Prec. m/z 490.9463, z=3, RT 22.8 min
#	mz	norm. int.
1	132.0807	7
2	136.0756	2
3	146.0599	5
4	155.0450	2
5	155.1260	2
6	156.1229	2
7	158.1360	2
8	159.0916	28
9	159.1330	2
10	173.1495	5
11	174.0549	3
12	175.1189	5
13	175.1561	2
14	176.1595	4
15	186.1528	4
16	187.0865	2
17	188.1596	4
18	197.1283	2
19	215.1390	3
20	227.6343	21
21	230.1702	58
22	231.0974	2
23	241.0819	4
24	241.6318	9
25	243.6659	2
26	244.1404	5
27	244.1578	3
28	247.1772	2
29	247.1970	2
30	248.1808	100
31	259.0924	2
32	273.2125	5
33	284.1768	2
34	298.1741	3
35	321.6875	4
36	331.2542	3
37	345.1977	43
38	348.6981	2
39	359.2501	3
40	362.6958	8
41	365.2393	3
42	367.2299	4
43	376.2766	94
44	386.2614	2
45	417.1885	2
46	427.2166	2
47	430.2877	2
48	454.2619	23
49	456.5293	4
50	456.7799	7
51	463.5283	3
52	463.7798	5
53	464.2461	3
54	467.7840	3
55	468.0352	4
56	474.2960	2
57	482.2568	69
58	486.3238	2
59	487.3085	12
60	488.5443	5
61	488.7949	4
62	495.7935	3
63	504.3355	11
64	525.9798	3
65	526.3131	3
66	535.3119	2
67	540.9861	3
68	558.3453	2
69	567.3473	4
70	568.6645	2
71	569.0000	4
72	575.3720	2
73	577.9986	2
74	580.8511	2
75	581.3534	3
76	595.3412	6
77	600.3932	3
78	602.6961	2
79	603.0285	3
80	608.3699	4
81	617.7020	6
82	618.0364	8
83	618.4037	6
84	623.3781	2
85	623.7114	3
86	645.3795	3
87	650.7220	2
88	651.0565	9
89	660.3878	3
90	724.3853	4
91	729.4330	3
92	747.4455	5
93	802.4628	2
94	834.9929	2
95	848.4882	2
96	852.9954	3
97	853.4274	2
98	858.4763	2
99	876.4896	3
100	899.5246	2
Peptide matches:
- (+229.16)-DHLEEEIK(+229.16) (0.95)
Precursor mass error: +2.7 ppm
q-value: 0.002
Observed mass: 1469.817 Da
Stretches of unproven order: E6-I7
Annotated peaks: 376.28 [y(1)], 618.40 [y(3)], 747.45 [y(4)], 876.49 [y(5)], 345.20 [b(1)], 482.26 [b(2)], 241.63 [b(2)^2+], 595.34 [b(3)], 298.17 [b(3)^2+], 724.39 [b(4)], 362.70 [b(4)^2+], 853.43 [b(5)], 427.22 [b(5)^2+], 359.25 [y(1)-NH3], 600.39 [y(3)-H2O], 729.43 [y(4)-H2O], 858.48 [y(5)-H2O], 464.25 [b(2)-H2O], 454.26 [a(2)], 567.35 [a(3)], 230.17 [cleaved tag]

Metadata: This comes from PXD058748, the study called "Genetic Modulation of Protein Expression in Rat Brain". Species: Rattus norvegicus. Sample conditions: material: whole brain. Proteins were proteolysed with trypsin. Spectra were recorded on Orbitrap Fusion using HCD fragmentation.